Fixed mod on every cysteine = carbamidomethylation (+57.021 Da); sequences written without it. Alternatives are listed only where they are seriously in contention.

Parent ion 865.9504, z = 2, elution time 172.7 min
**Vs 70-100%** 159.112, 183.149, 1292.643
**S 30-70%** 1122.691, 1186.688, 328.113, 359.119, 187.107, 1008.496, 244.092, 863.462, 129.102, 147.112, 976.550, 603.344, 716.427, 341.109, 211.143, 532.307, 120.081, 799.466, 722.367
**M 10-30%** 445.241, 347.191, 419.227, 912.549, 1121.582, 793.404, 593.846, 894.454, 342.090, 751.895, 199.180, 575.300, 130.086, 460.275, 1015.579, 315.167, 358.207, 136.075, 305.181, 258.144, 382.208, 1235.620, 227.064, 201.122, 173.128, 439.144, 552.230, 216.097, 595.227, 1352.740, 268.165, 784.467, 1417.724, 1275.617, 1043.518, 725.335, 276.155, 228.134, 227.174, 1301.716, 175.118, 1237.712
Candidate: SVQDDPLLM(+15.99)LALNSAK
Match confidence: 99%
Other possibilities: none close
Molecular formula: C74H127N19O26S
Calculated mass: 1729.8920 Da
Precursor mass error: -3.3 ppm
Backbone bonds with an ion: 12 of 15
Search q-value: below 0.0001
Protein: Nebulin isoform X1 (neb, A0AC58GGB3)
Taxon: Danio rerio
Observed mass: 1729.886 Da
Residues the ladder does not order: S1-V2, P6-L7, S14-A15
Marked peaks:
y1-H2O: 129.102
y1-NH3: 130.086
y1: 147.112
a2: 159.112
b2: 187.107
y2-NH3: 201.122
y3: 305.181
b3: 315.167
DDP internal: 328.113
QDD internal: 359.119
y4: 419.227
y5: 532.307
y11++: 593.846
y6: 603.344
y7: 716.427
y8-CH4SO: 799.466
y8: 863.462
y9-CH4SO: 912.549
y9: 976.550
y11-CH4SO: 1122.691
y11: 1186.688
y12-CH4SO: 1237.712
y12: 1301.716
y13-CH4SO: 1352.740

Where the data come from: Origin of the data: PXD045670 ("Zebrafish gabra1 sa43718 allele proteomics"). Derived from Danio rerio. The digesting enzyme was trypsin. The data come from Q Exactive.